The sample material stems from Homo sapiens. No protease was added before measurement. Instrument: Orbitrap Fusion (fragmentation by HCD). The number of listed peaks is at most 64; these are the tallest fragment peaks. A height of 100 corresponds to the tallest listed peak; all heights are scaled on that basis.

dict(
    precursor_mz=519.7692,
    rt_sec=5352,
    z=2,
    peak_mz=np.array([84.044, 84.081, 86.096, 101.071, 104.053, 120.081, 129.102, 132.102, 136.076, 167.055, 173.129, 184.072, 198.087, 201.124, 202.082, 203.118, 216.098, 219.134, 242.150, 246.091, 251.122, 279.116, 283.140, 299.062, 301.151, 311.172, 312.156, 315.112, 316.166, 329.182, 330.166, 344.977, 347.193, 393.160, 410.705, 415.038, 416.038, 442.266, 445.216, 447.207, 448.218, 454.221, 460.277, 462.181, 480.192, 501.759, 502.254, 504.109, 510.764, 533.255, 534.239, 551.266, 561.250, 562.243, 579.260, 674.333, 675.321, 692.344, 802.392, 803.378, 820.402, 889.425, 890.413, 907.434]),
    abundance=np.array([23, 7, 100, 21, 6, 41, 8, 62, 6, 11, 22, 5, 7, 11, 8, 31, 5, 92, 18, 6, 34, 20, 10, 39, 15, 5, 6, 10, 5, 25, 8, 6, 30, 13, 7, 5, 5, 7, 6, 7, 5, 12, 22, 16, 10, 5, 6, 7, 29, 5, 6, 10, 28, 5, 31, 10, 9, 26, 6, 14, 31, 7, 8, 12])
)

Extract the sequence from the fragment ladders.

Neutral precursor mass: 1037.524 Da, from m/z 519.7692 at charge 2+.

y series (read from the C-terminus; start 19.018, water plus a proton):
y1 132.102: +113.084 = L/I
y2 219.134: +87.032 = S
y3 347.193: +128.059 = Q
y4 460.277: +113.084 = L/I
Between the last y ion and the whole peptide (MH+): 578.25 = a gap, left open

b series, read from the N-terminus, beginning at a proton (1.007):
b2 279.116: +278.109 = tentatively D + Y, or F + M, order unknown
b3 393.160: +114.044 = N
b4 480.192: +87.032 = S
b5 579.260: +99.068 = V
b6 692.344: +113.084 = L/I
b7 820.402: +128.058 = Q
b8 907.434: +87.032 = S
Last b -> MH+ - H2O (whole peptide): 113.09 = L/I

The steps fix <gap 278.109>NSVLQSL, where a mass stands for residues that they leave open. Any L could be I.

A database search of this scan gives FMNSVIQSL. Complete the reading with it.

278.109: FM, 278.109 by calculation
Whole peptide: calculated 1037.522 Da, measured 1037.524.

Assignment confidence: very strong
Peak identities: 84.044 imm. Q-NH3, 86.096 imm. L/I, 101.071 imm. Q, 104.053 imm. M, 120.081 imm. F, 132.102 y1, 184.072 int NS-H2O, 198.087 int QS-H2O, 201.124 y2-H2O, 202.082 int NS, 216.098 int QS, 219.134 y2, 242.150 int IQ, 246.091 int MN, 251.122 a2, 279.116 b2, 283.140 int NSV-H2O, 301.151 int NSV, 329.182 y3-H2O, 330.166 y3-NH3, 347.193 y3, 393.160 b3, 442.266 y4-H2O, 460.277 y4, 462.181 b4-H2O, 480.192 b4, 510.764 prec-H2O++, 551.266 a5, 561.250 b5-H2O, 579.260 b5, 674.333 b6-H2O, 675.321 b6-NH3, 692.344 b6, 802.392 b7-H2O, 803.378 b7-NH3, 820.402 b7, 889.425 b8-H2O, 890.413 b8-NH3, 907.434 b8